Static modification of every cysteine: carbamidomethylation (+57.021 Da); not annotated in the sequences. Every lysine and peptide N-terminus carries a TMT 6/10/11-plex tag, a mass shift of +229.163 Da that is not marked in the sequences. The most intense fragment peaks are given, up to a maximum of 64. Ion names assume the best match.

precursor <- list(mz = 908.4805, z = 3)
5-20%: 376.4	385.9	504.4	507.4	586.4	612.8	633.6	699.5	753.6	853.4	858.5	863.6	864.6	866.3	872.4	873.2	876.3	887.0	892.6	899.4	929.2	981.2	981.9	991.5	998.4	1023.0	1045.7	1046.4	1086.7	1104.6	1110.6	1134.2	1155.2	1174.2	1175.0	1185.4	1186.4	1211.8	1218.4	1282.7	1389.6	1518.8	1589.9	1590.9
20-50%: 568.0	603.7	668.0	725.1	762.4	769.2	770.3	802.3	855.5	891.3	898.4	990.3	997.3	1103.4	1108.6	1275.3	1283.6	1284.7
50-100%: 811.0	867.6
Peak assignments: {"y2 +QK": 504.4, "y4 +EE": 762.4, "y5 +E": 891.3, "y6 +V": 990.3, "y7 +I": 1103.4, "y8 +D": 1218.4, "y9 +G": 1275.3, "y10 +N": 1389.6, "y11 +E": 1518.8, "b4": 586.4, "b5 +L": 699.5, "b6(2+) +A": 385.9, "b7 +Q": 898.4, "b8 +V": 997.3, "b9(2+) +H": 568.0, "b10(2+) +A": 603.7, "b11(2+) +E": 668.0, "b12(2+) +N": 725.1, "b13(2+) +G": 753.6, "b14(2+) +D": 811.0, "b15(2+) +I": 867.6, "b17(2+) +VE": 981.9, "b18(2+) +E": 1046.4, "b19(2+) +E": 1110.6, "y5-18": 873.2, "b15-18(2+)": 858.5, "b7 13C": 899.4, "y6 13C": 991.5, "b8 13C": 998.4}
Match: DLGALAQVHAENGDIVEEEQK - 99%
Mods: only the fixed ones; Molecular formula: C111[13C]8H193N29[15N]2O41; Monoisotopic mass: 2722.4179 Da; Precursor mass error: +0.6 ppm; Intensity explained: 57%; Cleavages seen: 16 of 20; From protein: Dihydropyrimidinase-related protein 4 (DPYSL4, O14531); Position in protein: 190-210; Precursor neutral mass: 2722.420 Da; Residues the ladder does not order: D1-A4, Q20-K21

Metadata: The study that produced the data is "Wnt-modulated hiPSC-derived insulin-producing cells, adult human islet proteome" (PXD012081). The sample originates from Homo sapiens. Cells and islets lysed, FASP digestion, TMT 11-plex labelling, offline basic pH reversed-phase fractionation into 12 fractions; nanoLC (Accucore C18, 2.5 h gradient) on Orbitrap Fusion with multi-notch SPS-MS3 quantification. Recorded for this sample: run type: fraction series; material: hiPSC-derived pancreatic endocrine cells and adult pancreatic islets (mixed in TMT pool); extract: basic pH reversed-phase peptide fraction. Cleavage enzyme: trypsin. MS instrument: Orbitrap Fusion | fragmentation: CID. Expect fragment mass errors of up to 0.5 m/z.